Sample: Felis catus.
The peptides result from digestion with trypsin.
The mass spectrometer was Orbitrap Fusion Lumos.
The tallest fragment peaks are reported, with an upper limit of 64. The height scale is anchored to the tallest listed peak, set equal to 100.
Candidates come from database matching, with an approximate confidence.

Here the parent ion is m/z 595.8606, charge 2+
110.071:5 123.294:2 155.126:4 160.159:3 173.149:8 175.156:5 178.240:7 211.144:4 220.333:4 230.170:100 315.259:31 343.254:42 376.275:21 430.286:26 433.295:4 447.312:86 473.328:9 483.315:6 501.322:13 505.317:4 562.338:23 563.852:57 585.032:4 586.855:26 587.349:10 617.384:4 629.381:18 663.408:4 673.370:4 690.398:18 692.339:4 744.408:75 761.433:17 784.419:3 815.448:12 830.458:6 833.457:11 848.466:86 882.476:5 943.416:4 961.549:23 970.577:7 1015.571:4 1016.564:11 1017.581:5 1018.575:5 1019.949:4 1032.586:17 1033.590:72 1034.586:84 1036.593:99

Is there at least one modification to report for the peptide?
Yes, specifically a TMT 6/10/11-plex tag on the N-terminus and a TMT 6/10/11-plex tag on K7.

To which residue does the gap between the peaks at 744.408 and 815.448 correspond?
A gap of 71.040 fits alanine (A), residue mass 71.037.

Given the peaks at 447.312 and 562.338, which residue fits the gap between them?
The gap comes to 115.026. The residue that fits is aspartate (D), residue mass 115.027.

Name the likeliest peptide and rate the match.
(+229.16)-ISAQDAK(+229.16)
Confidence in the match: firm
Alternatives: n/a

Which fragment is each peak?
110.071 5 ?
123.294 2 ?
155.126 4 ?
160.159 3 ?
173.149 8 ?
175.156 5 ?
178.240 7 ?
211.144 4 ?
220.333 4 ?
230.170 100 intact tag
315.259 31 a(1)
343.254 42 b(1)
376.275 21 y(1)
430.286 26 b(2)
433.295 4 ?
447.312 86 y(2)
473.328 9 a(3)
483.315 6 b(3)-H2O
501.322 13 b(3)
505.317 4 ?
562.338 23 y(3)
563.852 57 ?
585.032 4 ?
586.855 26 p-H2O(2+)
587.349 10 p-NH3(2+)
617.384 4 ?
629.381 18 b(4)
663.408 4 ?
673.370 4 y(4)-NH3
690.398 18 y(4)
692.339 4 ?
744.408 75 b(5)
761.433 17 y(5)
784.419 3 ?
815.448 12 b(6)
830.458 6 y(6)-H2O
833.457 11 ?
848.466 86 y(6)
882.476 5 ?
943.416 4 ?
961.549 23 ?
970.577 7 ?
1015.571 4 ?
1016.564 11 ?
1017.581 5 ?
1018.575 5 ?
1019.949 4 ?
1032.586 17 ?
1033.590 72 ?
1034.586 84 ?
1036.593 99 ?

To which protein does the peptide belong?
Enoyl-CoA hydratase, mitochondrial (A0ABI7X9J1), residues 422 to 428.